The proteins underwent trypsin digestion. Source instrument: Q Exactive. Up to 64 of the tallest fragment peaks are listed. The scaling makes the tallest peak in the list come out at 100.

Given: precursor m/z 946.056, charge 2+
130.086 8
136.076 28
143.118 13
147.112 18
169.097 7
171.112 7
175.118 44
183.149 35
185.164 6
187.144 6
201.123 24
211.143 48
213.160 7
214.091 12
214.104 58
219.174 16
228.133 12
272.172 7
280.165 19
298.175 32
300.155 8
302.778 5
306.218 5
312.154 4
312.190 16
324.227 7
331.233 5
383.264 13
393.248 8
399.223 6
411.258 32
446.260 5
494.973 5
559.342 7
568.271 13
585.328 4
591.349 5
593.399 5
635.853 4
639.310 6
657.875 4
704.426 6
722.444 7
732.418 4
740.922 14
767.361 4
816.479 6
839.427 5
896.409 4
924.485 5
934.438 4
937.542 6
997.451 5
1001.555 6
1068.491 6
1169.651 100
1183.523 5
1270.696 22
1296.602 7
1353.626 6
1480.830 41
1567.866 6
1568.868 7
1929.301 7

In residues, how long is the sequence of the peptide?
19 residues.

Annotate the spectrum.
130.086 (y(1)-NH3), 147.112 (y(1)), 169.097 (internal PA), 183.149 (a(2)), 185.164 (internal VL-CO), 201.123 (internal LS), 211.143 (b(2)), 213.160 (internal VL), 280.165 (internal PLS-H2O), 298.175 (internal PLS), 300.155 (internal LDA), 306.218 (b(3)-H2O), 312.190 (internal PLT), 324.227 (b(3)), 331.233 (y(3)), 383.264 (a(4)), 393.248 (b(4)-H2O), 399.223 (internal SPLT), 411.258 (b(4)), 446.260 (y(4)), 559.342 (y(5)), 585.328 (y(12)++), 635.853 (y(13)++), 704.426 (b(7)-H2O), 722.444 (b(7)), 740.922 (y(15)++), 816.479 (y(8)), 1001.555 (y(10)), 1169.651 (y(12)), 1270.696 (y(13)), 1480.830 (y(15)), 1567.866 (y(16)), 1568.868 (y(16) isotope)

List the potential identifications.
1. LPLSPLTPAGQASVLDALK, 0.90

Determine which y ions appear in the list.
y1, y3, y4, y5, y8, y10, y12, y13, y15 and y16.

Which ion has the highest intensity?
For m/z 1169.651, the assignment is y(12): the last 12 residues (PAGQASVLDALK), charge 1+.

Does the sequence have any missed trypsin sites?
The peptide contains none.